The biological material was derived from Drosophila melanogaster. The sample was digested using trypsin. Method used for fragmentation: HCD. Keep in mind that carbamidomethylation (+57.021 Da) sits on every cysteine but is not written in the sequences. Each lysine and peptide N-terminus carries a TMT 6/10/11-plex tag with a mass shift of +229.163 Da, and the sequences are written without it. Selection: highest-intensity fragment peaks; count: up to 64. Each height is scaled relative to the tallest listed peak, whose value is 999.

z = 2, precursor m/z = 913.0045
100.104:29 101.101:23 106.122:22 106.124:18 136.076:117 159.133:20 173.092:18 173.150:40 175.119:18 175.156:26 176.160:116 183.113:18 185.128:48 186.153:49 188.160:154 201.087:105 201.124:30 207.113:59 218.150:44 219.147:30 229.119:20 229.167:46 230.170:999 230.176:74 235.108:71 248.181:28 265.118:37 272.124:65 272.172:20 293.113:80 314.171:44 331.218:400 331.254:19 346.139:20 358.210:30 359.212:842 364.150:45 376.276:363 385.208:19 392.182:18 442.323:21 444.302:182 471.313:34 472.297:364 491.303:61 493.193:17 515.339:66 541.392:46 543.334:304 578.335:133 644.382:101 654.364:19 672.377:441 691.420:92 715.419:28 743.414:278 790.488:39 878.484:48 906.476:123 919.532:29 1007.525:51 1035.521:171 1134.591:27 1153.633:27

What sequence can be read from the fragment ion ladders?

For precursor m/z 913.0045 and charge 2+: neutral mass 1823.994 Da.

The y series is read from the C-terminus and starts from water plus a proton (19.018):
y1 376.276: +357.258 = K(+229.16)
y2 491.303: +115.027 = D
y3 578.335: +87.032 = S
y4 691.420: +113.085 = L/I
y5 790.488: +99.068 = V
y6 919.532: +129.044 = E
y8 1153.633: +234.101 = tentatively A + Y, or F + S, or H + P, order unknown
Step from the last y ion to MH+: 671.37 = a gap that this step does not resolve

b ladder (N-terminus first), start = proton (1.007):
b1 359.212: +358.205 = E with the terminal +229.16
b2 472.297: +113.085 = L/I
b3 543.334: +71.037 = A
b4 672.377: +129.043 = E
b5 743.414: +71.037 = A
b6 906.476: +163.062 = Y
b7 1035.521: +129.045 = E
b8 1134.591: +99.070 = V

Match = EIAEAYEVLSDK, mass (calc.) = 1823.992 Da. These steps cannot tell L from I.

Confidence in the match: 0.99
Fragment ions:
ion	m/z
y1 +K	376.276
y2 +D	491.303
y3 +S	578.335
y4 +L	691.420
y5 +V	790.488
y6 +E	919.532
y8 +AY	1153.633
b1 +E	359.212
b2 +I	472.297
b3 +A	543.334
b4 +E	672.377
b5 +A	743.414
b6 +Y	906.476
b7 +E	1035.521
b8 +V	1134.591
b4-H2O	654.364
a1	331.218
a2	444.302
a3	515.339
a4	644.382
a5	715.419
a6	878.484
a7	1007.525
int(AE-CO)	173.092
int(LS-H2O)	183.113
int(IA)	185.128
int(AE)	201.087
int(LS)	201.124
int(AY-CO)	207.113
int(EV)	229.119
int(AY)	235.108
int(YE-CO)	265.118
int(AEA)	272.124
int(YE)	293.113
int(IAE)	314.171
int(EAY-H2O)	346.139
int(EAY)	364.150
int(IAEA)	385.208
int(YEV)	392.182
int(EAYE)	493.193
immonium Y	136.076
cleaved tag	230.170